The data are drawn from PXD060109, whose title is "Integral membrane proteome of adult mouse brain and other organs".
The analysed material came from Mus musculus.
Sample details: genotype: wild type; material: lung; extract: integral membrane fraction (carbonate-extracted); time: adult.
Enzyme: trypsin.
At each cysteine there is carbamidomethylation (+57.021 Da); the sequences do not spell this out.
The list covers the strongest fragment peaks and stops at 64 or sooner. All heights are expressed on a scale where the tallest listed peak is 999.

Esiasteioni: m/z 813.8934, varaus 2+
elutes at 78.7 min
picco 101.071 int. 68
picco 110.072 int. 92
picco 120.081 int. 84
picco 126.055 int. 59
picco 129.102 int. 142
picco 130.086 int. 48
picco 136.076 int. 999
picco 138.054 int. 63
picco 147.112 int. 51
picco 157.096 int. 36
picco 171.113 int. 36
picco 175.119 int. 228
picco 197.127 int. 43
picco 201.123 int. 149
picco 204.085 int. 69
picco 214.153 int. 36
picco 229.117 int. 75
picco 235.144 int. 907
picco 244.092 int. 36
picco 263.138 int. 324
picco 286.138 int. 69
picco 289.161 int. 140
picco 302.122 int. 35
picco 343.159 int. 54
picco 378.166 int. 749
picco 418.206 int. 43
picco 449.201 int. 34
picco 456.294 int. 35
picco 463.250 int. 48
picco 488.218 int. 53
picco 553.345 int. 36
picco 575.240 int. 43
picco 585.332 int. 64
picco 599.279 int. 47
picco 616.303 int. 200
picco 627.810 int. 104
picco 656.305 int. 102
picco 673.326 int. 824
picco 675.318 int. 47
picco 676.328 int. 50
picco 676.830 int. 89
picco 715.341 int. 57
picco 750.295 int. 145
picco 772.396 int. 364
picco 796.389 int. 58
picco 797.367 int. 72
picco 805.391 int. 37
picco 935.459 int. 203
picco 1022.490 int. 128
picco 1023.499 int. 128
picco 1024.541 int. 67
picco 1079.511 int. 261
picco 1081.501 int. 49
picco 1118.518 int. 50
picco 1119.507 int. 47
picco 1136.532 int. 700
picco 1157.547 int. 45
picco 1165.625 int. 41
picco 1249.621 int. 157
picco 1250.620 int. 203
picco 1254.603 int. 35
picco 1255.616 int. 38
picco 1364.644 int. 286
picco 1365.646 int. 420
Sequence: YVDLGGSYVGPTQ[Deamidated]NR
Confidence: 85%
Other possibilities: YVDLGGSYVGPTQN[Deamidated]R 15%
Positional isomers that this scan does not fully resolve.
Elemental formula: C71H107N19O25; Calculated monoisotopic mass: 1625.7686 Da; Mass error: +2.3 ppm; Cleavages seen: 12 of 14; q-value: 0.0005
Marked peaks (top candidate):
ion	m/z
internal-VG-CO	129.102
Imm-Y	136.076
internal-VG	157.096
internal-LG	171.113
y1+	175.119
internal-DL-CO	201.123
internal-DL	229.117
a2+	235.144
internal-Q[Deamidated]N	244.092
b2+	263.138
internal-DLG	286.138
y2+	289.161
internal-DLGG	343.159
b3+	378.166
y3+	418.206
y5-NH3+	599.279
y5+	616.303
y6-NH3+	656.305
y6+	673.326
y7+	772.396
y8+	935.459
y9+	1022.490
y9+ 13C	1023.499
y10+	1079.511
y11-H2O+	1118.518
y11-NH3+	1119.507
y11+	1136.532
y12+	1249.621
y12+ 13C	1250.620
y13+	1364.644
y13+ 13C	1365.646